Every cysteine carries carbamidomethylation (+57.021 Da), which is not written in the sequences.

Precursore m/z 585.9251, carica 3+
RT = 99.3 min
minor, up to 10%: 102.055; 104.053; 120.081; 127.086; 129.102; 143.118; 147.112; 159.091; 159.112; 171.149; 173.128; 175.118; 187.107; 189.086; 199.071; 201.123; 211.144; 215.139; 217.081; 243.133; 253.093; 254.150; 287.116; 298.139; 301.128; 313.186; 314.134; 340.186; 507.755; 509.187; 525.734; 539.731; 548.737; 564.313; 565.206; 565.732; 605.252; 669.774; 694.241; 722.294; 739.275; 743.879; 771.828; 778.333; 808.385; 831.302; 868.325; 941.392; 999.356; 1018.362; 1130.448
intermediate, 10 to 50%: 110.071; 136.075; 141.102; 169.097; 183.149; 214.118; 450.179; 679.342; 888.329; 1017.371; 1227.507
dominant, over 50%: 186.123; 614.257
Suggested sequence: NVVSEPIEGHEDYHM
Certainty: almost certain
Formula: C75H110N20O27S | Explained intensity: 75% | Backbone bonds with an ion: 10 of 14 | Species: Homo sapiens | Order not shown by the fragments: N1-V2, S4-E5, H10-E11, H14-M15
Peak assignments:
m/z 102.06: immonium E
m/z 104.05: immonium M
m/z 110.07: immonium H
m/z 136.08: immonium Y
m/z 159.11: internal VS-CO
m/z 169.10: internal VS-H2O
m/z 183.15: internal PI-CO
m/z 186.12: a(2)+
m/z 187.11: internal VS
m/z 189.09: internal SE-CO
m/z 199.07: internal SE-H2O
m/z 211.14: internal PI
m/z 214.12: b(2)+
m/z 215.14: internal IE-CO
m/z 217.08: internal SE
m/z 243.13: internal IE
m/z 287.12: y(2)+
m/z 301.13: internal YH
m/z 313.19: b(3)+
m/z 314.13: internal SEP
m/z 340.19: internal EPI
m/z 450.18: y(3)+
m/z 509.19: y(8)++
m/z 565.21: y(4)+
m/z 565.73: y(9)++
m/z 605.25: y(10)-H2O++
m/z 614.26: y(10)++
m/z 669.77: y(11)-H2O++
m/z 722.29: y(12)++
m/z 771.83: y(13)++
m/z 831.30: y(6)+
m/z 888.33: y(7)+
m/z 999.36: y(8)-H2O+
m/z 1017.37: y(8)+
m/z 1130.45: y(9)+
m/z 1227.51: y(10)+

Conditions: The sample material stems from Homo sapiens. Recorded for this sample: material: colorectal tissue, microdissected cells (FFPE); clinical group: cancer. Fragmented using HCD.